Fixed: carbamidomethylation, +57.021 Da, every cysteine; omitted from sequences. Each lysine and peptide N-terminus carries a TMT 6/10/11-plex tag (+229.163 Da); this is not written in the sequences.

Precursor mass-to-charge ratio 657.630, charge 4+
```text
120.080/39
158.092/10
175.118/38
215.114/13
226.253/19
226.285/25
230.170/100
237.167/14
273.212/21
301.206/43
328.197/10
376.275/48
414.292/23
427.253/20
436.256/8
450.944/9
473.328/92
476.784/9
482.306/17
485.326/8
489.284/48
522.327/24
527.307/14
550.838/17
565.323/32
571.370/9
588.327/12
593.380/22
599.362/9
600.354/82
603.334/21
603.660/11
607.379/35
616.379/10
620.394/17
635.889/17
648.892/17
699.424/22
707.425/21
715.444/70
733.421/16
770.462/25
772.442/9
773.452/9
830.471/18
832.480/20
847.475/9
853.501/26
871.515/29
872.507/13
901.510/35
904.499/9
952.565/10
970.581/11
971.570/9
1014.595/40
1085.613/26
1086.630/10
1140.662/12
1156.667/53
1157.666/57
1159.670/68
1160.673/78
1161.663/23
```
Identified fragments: F immonium (120.08) | cleaved tag (230.17) | y2(2+) (237.17) | y1 (376.28) | b8(3+) (450.94) | y2 (473.33) | b9(3+) (489.28) | b5(2+) (522.33) | b6(2+) (550.84) | b11(3+) (565.32) | b12(3+) (603.33) | b7(2+) (607.38) | y3 (620.39) | y4 (707.43) | b9(2+) (733.42) | b11(2+) (847.48) | b12(2+) (904.50)
Rank 1: IIDKN[Deamidated]GIHDLDNISFPK
Confidence in the match: 0.98
PTMs: deamidation on N5
Elemental formula: C111[13C]12H198N25[15N]3O34
Intensity explained: 33%
Cleavages seen: 11 of 16
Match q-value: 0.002
Source protein: Proteasome subunit beta type-2 (PSMB2, P49721)
Observed mass: 2626.491 Da

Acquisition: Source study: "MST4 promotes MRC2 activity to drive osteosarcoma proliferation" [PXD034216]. In terms of species, the sample is from Homo sapiens. For digestion, trypsin was used. These are HCD spectra acquired on Orbitrap Fusion.